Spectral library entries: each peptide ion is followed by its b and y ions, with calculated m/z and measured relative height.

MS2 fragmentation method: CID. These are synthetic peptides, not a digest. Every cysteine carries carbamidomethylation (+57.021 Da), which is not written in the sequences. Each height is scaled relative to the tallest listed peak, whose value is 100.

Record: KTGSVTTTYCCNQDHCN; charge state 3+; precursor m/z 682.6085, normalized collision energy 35
230.150   2 (b2)
237.140   2 (b5++)
287.171   2 (b3)
293.091   8 (y2)
337.122   3 (y5++)
338.187   1 (b7++)
374.203   5 (b4)
388.711   3 (b8++)
394.143   9 (y6++)
430.150   25 (y3)
470.243   15 (b9++)
473.272   25 (b5)
474.158   33 (y7++)
545.177   93 (y4)
550.258   23 (b10++)
554.174   100 (y8++)
574.320   29 (b6)
630.273   27 (b11++)
635.705   49 (y9++)
673.236   73 (y5)
675.367   16 (b7)
686.229   1 (y10++)
687.295   3 (b12++)
736.753   18 (y11++)
751.324   57 (b13++)
776.415   67 (b8)
787.279   85 (y6)
808.838   42 (b14++)
836.811   7 (y13++)
877.367   30 (b15++)
880.327   3 (y14++)
908.838   3 (y15++)
939.478   77 (b9)
947.309   68 (y7)
957.382   42 (b16++)
959.362   11 (y16++)
1099.509   23 (b10)
1107.340   53 (y8)
1259.539   4 (b11)
1270.403   8 (y9)
1373.582   3 (b12)

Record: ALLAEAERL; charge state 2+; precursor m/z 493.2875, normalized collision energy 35
185.128   25 (b2)
288.203   12 (y2)
298.213   33 (b3)
369.250   26 (b4)
401.227   71 (y7++)
417.246   20 (y3)
427.740   100 (b8++)
457.769   6 (y8++)
488.283   15 (y4)
498.292   2 (b5)
569.329   12 (b6)
617.325   60 (y5)
688.362   80 (y6)
698.372   9 (b7)
801.446   57 (y7)
854.473   19 (b8)

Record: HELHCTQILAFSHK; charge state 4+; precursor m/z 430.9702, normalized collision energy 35
259.130   7 (b4++)
260.115   2 (b6+++)
267.109   1 (b2)
284.172   2 (y2)
295.158   8 (y5++)
339.145   1 (b5++)
351.700   5 (y6++)
371.204   8 (y3)
378.190   7 (b9+++)
380.193   1 (b3)
389.669   1 (b6++)
402.210   4 (y10+++)
408.242   2 (y7++)
453.698   58 (b7++)
485.591   2 (y12+++)
510.240   100 (b8++)
517.252   2 (b4)
518.272   24 (y4)
522.795   3 (y9++)
525.589   4 (b13+++)
528.605   1 (y13+++)
566.782   26 (b9++)
589.309   57 (y5)
602.301   18 (b10++)
702.393   5 (y6)

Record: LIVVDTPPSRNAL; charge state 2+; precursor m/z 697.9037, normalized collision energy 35
227.175   8 (b2)
326.244   10 (b3)
377.714   1 (y7++)
425.312   8 (b4)
428.238   2 (y8++)
473.283   6 (y4)
535.285   2 (y10++)
539.816   7 (b10++)
540.339   14 (b5)
560.315   5 (y5)
584.820   18 (y11++)
596.838   21 (b11++)
632.356   100 (b12++)
641.387   46 (b6)
657.368   11 (y6)
738.440   3 (b7)
754.421   65 (y7)
835.492   2 (b8)
855.468   20 (y8)
922.524   7 (b9)
970.495   24 (y9)
1069.564   18 (y10)
1078.625   6 (b10)
1168.632   7 (y11)
1192.668   2 (b11)
1281.716   1 (y12)

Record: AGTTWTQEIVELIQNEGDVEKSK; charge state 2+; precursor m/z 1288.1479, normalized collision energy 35
362.240   2 (y3)
491.282   8 (y4)
590.351   28 (y5)
618.288   2 (b6)
705.378   6 (y6)
744.881   3 (y13++)
746.347   4 (b7)
762.399   30 (y7)
794.415   2 (y14++)
850.957   1 (y15++)
875.389   12 (b8)
891.442   15 (y8)
915.478   4 (y16++)
979.507   3 (y17++)
988.473   31 (b9)
1005.485   47 (y9)
1030.031   13 (y18++)
1087.542   18 (b10)
1123.071   25 (y19++)
1133.543   52 (y10)
1171.579   3 (b21++)
1173.595   7 (y20++)
1215.095   10 (b22++)
1216.584   23 (b11)
1224.119   16 (y21++)
1246.627   93 (y11)
1252.629   8 (y22++)
1329.668   27 (b12)
1359.711   71 (y12)
1442.753   20 (b13)
1488.754   100 (y13)
1570.811   15 (b14)
1587.822   89 (y14)
1684.854   6 (b15)
1700.906   39 (y15)
1813.897   11 (b16)
1829.949   23 (y16)
1870.918   1 (b17)
1958.008   9 (y17)
1985.945   7 (b18)

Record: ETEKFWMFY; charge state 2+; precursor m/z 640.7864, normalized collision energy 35
182.081   6 (y1)
231.098   1 (b2)
318.155   4 (b5++)
329.150   100 (y2)
360.140   2 (b3)
460.190   43 (y3)
461.220   8 (y6++)
476.715   4 (b7++)
488.235   4 (b4)
550.250   36 (b8++)
576.265   1 (y8++)
646.269   3 (y4)
793.338   13 (y5)
821.383   16 (b6)
921.433   6 (y6)
952.423   51 (b7)
1050.475   7 (y7)
1099.492   24 (b8)